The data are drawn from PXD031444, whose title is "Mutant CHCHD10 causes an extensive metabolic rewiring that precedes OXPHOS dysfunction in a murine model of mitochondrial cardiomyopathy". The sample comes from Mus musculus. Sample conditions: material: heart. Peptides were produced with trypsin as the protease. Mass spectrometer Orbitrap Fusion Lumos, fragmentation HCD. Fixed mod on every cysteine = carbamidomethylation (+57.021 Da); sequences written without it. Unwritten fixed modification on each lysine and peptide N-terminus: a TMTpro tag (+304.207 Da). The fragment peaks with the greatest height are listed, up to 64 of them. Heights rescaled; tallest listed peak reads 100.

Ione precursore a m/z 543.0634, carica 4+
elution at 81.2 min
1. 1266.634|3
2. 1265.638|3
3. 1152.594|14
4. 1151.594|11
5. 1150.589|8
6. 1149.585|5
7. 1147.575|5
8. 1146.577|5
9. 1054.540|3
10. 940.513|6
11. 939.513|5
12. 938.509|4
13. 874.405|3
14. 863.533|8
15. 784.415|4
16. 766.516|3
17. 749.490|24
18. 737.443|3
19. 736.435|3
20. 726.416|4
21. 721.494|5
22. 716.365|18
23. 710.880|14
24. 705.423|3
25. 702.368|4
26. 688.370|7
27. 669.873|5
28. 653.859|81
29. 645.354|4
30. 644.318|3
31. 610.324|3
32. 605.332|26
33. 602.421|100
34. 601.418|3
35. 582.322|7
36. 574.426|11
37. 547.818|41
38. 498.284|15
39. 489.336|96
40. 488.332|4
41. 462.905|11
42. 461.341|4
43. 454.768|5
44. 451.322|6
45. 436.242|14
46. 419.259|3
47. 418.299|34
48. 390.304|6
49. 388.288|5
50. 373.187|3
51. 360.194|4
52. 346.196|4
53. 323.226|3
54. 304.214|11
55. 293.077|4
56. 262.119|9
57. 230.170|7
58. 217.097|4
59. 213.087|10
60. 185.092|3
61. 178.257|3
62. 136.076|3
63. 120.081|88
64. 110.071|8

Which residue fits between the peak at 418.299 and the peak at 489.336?
Observed difference: 71.037. Matching residue: alanine (A). Residue mass: 71.037.

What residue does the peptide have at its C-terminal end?
That is lysine (K).

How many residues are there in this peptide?
13 residues in total.

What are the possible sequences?
LALFNPDVSWDRK [near certain]

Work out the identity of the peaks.
451.322: y1
304.214: y2 2+
454.768: y4 2+
498.284: y5 2+
547.818: y6 2+
605.332: y7 2+
653.859: y8 2+
436.242: y8 3+
710.880: y9 2+
784.415: y10 2+
418.299: b1
489.336: b2
602.421: b3
749.490: b4
863.533: b5
705.423: y3-NH3
702.368: y9-NH3 2+
390.304: a1
461.341: a2
574.426: a3
721.494: a4
185.092: internal PD-CO
213.087: internal PD
262.119: internal FN
373.187: internal VSW
120.081: imm(F)

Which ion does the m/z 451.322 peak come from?
The ion observed at m/z 451.322 is y1. It represents the last residue (K), charge 1+.

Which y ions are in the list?
y1, y2, y4, y5, y6, y7, y8, y9 and y10.

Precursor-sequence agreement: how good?
Compared with the calculated m/z (543.0633), the error amounts to +0.3 ppm.

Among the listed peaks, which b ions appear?
b1, b2, b3, b4 and b5.